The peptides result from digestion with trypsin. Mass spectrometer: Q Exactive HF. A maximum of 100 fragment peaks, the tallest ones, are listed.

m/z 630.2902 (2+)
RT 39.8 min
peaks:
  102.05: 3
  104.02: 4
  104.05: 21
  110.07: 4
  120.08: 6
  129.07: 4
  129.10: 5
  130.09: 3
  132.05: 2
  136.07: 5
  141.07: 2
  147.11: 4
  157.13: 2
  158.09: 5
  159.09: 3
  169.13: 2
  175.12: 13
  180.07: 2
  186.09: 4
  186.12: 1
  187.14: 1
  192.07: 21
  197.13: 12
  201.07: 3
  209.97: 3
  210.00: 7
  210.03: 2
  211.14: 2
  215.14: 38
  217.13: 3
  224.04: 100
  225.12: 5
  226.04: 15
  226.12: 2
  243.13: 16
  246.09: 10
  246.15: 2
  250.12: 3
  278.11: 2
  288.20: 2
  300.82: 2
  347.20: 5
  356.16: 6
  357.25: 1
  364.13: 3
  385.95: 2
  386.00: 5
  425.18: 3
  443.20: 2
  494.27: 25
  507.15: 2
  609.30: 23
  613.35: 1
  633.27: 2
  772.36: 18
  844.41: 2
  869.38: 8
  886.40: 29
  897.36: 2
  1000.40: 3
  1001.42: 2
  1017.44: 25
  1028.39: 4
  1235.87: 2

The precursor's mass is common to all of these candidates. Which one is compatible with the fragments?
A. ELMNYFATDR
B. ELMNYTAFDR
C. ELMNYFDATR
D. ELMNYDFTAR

Option D.

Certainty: high, 99%
Peak labels: y1 (175.12), y2 (246.15), y3 (347.20), y4 (494.27), y5 (609.30), y6 (772.36), y7 (886.40), y8 (1017.44), b2 (243.13), y1-NH3 (158.09), y7-NH3 (869.38), b2-H2O (225.12), b3-H2O (356.16), b5-H2O (633.27), a1 (102.05), a2 (215.14), int(MN) (246.09), int(NY-CO) (250.12), int(NY) (278.11), Imm-M (104.05), Imm-F (120.08), Imm-Y (136.07)